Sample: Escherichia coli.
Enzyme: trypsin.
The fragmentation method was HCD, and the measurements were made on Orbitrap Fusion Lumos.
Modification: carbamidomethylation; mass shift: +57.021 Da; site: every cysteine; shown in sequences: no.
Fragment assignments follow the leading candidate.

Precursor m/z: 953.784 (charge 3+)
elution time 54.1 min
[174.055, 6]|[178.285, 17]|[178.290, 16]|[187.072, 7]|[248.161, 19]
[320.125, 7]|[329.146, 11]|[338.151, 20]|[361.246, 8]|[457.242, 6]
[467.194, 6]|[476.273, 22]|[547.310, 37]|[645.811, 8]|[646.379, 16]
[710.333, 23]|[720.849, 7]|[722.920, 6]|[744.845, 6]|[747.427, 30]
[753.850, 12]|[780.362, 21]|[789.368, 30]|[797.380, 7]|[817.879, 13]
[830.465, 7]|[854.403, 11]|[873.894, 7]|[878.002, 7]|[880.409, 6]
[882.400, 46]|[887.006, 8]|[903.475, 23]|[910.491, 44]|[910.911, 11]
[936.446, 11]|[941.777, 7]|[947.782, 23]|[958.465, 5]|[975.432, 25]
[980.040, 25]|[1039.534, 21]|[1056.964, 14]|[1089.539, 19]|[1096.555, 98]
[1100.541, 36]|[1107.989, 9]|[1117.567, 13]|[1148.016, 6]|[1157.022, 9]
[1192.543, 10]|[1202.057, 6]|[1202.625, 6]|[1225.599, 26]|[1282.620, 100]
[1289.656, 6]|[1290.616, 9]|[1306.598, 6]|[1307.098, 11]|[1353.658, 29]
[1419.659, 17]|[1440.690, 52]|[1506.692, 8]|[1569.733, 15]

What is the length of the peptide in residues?
A total of 27 residues.

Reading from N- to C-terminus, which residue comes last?
Lysine [K].

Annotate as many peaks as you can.
187.072 (internal GE); 248.161 (y2); 320.125 (internal W[Trp->Kynurenin]E); 329.146 (b4); 338.151 (internal FW[Trp->Kynurenin]); 361.246 (y3); 457.242 (b5); 467.194 (internal FW[Trp->Kynurenin]E); 476.273 (y4); 547.310 (y5); 645.811 (b12 2+); 646.379 (y6); 710.333 (b13 2+); 720.849 (y14 2+); 744.845 (b14-H2O 2+); 747.427 (y7); 753.850 (b14 2+); 780.362 (b8-NH3); 789.368 (b15 2+); 797.380 (b8); 817.879 (b16 2+); 854.403 (b9); 873.894 (b17-NH3 2+); 880.409 (y16 2+); 882.400 (b17 2+); 910.491 (y8); 910.911 (b18 2+); 936.446 (b10-NH3); 947.782 (precursor-H2O 3+); 975.432 (b19 2+); 1039.534 (y9); 1056.964 (b20 2+); 1096.555 (y10); 1100.541 (b11); 1148.016 (b22-H2O 2+); 1157.022 (b22 2+); 1192.543 (b23 2+); 1202.057 (y22 2+); 1225.599 (y11); 1282.620 (y12); 1290.616 (b12); 1306.598 (b25 2+); 1307.098 (b25 2+ isotope); 1353.658 (y13); 1419.659 (b13); 1440.690 (y14); 1506.692 (b14); 1569.733 (y15)

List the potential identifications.
AAGEKPENGVFW[Trp->Kynurenin]ESAGEGEYTVADITK
Assignment confidence: 0.90

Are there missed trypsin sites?
The peptide contains none.

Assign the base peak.
The peak at m/z 1282.620 is y12: the last 12 residues (GEGEYTVADITK), charge 1+.

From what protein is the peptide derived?
Chaperone protein HtpG (htpG, P0A6Z5), residues 143 to 169.